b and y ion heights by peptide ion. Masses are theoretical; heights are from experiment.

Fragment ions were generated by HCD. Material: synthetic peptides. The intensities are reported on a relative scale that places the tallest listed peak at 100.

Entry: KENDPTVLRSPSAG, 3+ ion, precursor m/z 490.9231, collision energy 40
147.076	40.0 y2
234.108	3.0 y3
258.145	10.0 b2
331.161	11.0 y4
343.161	3.0 b6++
372.188	15.0 b3
418.193	6.0 y5
487.215	100.0 b4
527.288	8.0 b9++
570.804	7.0 b10++
574.294	22.0 y6
619.330	2.0 b11++
662.846	6.0 b12++
685.315	17.0 b6
687.378	65.0 y7
784.384	5.0 b7
786.447	30.0 y8
887.495	4.0 y9
897.468	3.0 b8

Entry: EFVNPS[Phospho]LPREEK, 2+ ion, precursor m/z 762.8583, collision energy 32
147.113	11.0 y1
277.118	100.0 b2
376.187	23.0 b3
490.230	11.0 b4
658.352	66.0 y5
771.436	25.0 y6
1035.487	14.0 y8

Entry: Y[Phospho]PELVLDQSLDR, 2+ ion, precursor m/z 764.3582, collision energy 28
175.119	29.0 y1
341.090	65.0 b2
470.132	11.0 b3
490.262	7.0 y4
583.216	30.0 b4
618.321	29.0 y5
642.843	22.0 y11++
682.285	33.0 b5
733.348	45.0 y6
795.369	9.0 b6
846.432	94.0 y7
945.500	100.0 y8
1058.584	36.0 y9
1187.627	24.0 y10

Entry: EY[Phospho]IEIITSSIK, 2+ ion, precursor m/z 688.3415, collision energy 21
147.113	4.0 y1
260.197	2.0 y2
347.229	5.0 y3
373.080	11.0 b2
434.261	16.0 y4
486.164	8.0 b3
535.309	87.0 y5
615.206	10.0 b4
648.393	100.0 y6
728.290	12.0 b5
761.477	30.0 y7
841.374	6.0 b6
890.519	25.0 y8
1003.603	14.0 y9

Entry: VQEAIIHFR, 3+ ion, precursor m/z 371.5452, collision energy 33
175.119	35.0 y1
228.134	9.0 b2
230.127	27.0 y3++
286.669	17.0 y4++
322.187	42.0 y2
343.211	6.0 y5++
357.177	3.0 b3
378.729	5.0 y6++
396.224	3.0 b7++
428.214	2.0 b4
459.246	100.0 y3
572.330	89.0 y4
685.414	27.0 y5
756.452	30.0 y6
885.494	5.0 y7

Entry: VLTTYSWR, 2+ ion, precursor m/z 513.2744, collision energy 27
213.160	26.0 b2
314.207	4.0 b3
361.198	2.0 y2
407.198	2.0 y6++
448.230	8.0 y3
611.294	18.0 y4
712.341	22.0 y5
813.389	100.0 y6
926.473	10.0 y7

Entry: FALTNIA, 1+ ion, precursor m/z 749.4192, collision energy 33
203.139	11.0 y2
219.113	100.0 b2
332.197	43.0 b3
418.230	13.0 y4
433.245	23.0 b4
547.287	42.0 b5
660.372	35.0 b6

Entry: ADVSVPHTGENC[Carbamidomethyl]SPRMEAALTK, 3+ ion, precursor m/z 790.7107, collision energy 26
147.113	5.2 y1
187.071	2.6 b2
248.160	5.2 y2
286.140	9.1 b3
373.172	9.1 b4
472.240	5.2 b5
689.334	2.6 y12++
706.352	1.3 b7
782.366	13.0 y14++
832.890	7.8 y15++
901.420	7.8 y16++
949.946	100.0 y17++
1005.444	3.9 b19++
1042.996	5.2 y19++
1061.986	6.5 b20++